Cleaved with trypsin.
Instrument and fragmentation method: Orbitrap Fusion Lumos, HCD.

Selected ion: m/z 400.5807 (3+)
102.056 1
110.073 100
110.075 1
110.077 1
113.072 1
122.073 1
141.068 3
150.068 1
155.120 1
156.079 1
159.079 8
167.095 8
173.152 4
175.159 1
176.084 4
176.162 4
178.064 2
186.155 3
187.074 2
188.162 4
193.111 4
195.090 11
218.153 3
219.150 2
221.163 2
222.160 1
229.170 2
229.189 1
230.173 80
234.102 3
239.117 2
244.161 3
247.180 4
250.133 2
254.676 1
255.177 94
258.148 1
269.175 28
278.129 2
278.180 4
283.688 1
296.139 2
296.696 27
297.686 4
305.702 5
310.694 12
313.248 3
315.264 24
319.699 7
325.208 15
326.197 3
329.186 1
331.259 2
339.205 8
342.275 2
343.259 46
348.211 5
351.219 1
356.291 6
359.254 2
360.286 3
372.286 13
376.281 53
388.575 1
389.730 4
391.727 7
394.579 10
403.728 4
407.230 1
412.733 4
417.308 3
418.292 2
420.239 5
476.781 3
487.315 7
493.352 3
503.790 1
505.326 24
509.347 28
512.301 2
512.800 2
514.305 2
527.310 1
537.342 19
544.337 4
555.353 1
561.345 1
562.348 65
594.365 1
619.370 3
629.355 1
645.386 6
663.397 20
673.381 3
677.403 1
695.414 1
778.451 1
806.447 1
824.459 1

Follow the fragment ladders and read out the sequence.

The precursor sits at m/z 400.5807 with charge 3+, so the neutral mass is 1198.720 Da.

The y ions, taken from the C-terminus, build up from water plus a proton (19.018):
y1 376.281: +357.263 = K(+229.16)
y2 505.326: +129.045 = E
y3 562.348: +57.022 = G
y4 663.397: +101.049 = T
Last y ion to MH+: 536.33 = an open gap

b series read N-terminus first; origin at a proton (1.007):
b1 343.259: +342.252 = L/I with the terminal +229.16
b3 537.342: +194.083 = perhaps G + H (order unknown)
b5 695.414: +158.072 = perhaps A + S, or G + T (order unknown)
b6 824.459: +129.045 = E
How far from the last b ion to MH+ minus water? 357.26 = K(+229.16)

Reading, N- to C-terminus: (tmt)-L<194.083>TGEK(tmt) (unresolved stretches are given as masses). Any L could be I.

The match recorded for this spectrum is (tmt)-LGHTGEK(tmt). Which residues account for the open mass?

GH accounts for the 194.083 gap (calc. 194.080).
Peptide mass: 1198.708 Da (calculated).

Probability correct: 95%
Identified fragments: 376.281 = y1, 505.326 = y2, 562.348 = y3, 663.397 = y4, 343.259 = b1, 537.342 = b3, 269.175 = b3²⁺, 319.699 = b4²⁺, 695.414 = b5, 348.211 = b5²⁺, 824.459 = b6, 412.733 = b6²⁺, 359.254 = y1-NH3, 487.315 = y2-H2O, 244.161 = y2-H2O²⁺, 544.337 = y3-H2O, 645.386 = y4-H2O, 391.727 = y5-H2O²⁺, 420.239 = y6-H2O²⁺, 310.694 = b4-H2O²⁺, 677.403 = b5-H2O, 339.205 = b5-H2O²⁺, 806.447 = b6-H2O, 403.728 = b6-H2O²⁺, 315.264 = a1, 372.286 = a2, 509.347 = a3, 394.579 = p-H2O³⁺, 141.068 = internal TG-H2O, 159.079 = internal TG, 167.095 = internal GH-CO, 187.074 = internal GE, 195.090 = internal GH, 239.117 = internal HT, 278.129 = internal GHT-H2O, 296.139 = internal GHT, 102.056 = E immonium, 110.073 = H immonium, 230.173 = cleaved tag